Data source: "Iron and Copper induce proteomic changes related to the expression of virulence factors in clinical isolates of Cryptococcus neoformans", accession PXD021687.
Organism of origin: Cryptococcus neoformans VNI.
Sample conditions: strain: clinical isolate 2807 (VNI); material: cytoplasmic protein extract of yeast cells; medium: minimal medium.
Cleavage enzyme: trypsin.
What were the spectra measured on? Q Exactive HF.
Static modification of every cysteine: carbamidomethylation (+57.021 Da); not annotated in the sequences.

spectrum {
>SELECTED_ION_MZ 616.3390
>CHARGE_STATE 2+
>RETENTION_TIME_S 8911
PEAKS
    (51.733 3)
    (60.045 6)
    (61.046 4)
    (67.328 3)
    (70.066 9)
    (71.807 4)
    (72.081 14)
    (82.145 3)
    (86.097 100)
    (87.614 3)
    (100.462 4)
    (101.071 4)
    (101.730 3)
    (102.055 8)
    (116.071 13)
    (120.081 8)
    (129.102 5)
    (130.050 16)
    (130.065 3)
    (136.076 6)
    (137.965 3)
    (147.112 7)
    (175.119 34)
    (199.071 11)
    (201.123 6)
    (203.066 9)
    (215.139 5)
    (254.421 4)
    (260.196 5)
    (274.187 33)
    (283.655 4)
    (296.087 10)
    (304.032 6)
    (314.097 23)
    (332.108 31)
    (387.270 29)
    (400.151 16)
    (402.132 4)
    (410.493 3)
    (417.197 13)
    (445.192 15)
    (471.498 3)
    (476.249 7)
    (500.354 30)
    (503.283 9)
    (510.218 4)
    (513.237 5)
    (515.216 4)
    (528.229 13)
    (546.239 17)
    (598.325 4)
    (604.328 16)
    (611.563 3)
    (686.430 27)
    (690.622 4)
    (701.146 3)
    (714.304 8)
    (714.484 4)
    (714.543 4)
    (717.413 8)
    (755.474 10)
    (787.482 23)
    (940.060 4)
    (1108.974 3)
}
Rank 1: [Acetyl]-SSDLTWLLVR
ID confidence: 99%
Modifications: acetylation on the N-terminus
Elemental formula: C56H90N14O17
Monoisotopic mass: 1230.6608 Da
Precursor mass error: +2.1 ppm
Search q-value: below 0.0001
Protein: Large subunit ribosomal protein L28e (CNAG_04068, J9VHC1)
Position in protein: 2-11
Taxon: Cryptococcus neoformans
Measured neutral mass: 1230.663 Da
Assigned peaks: 175.12 (y1+); 274.19 (y2+); 387.27 (y3+); 500.35 (y4+); 686.43 (y5+); 787.48 (y6+); 130.05 (b1+); 332.11 (b3+); 445.19 (b4+); 546.24 (b5+); 199.07 (b2-H2O+); 314.10 (b3-H2O+); 528.23 (b5-H2O+); 714.30 (b6-H2O+); 102.06 (a1+); 417.20 (a4+); 203.07 (internal SD); 215.14 (internal LT); 60.05 (imm. S); 72.08 (imm. V); 86.10 (imm. L/I)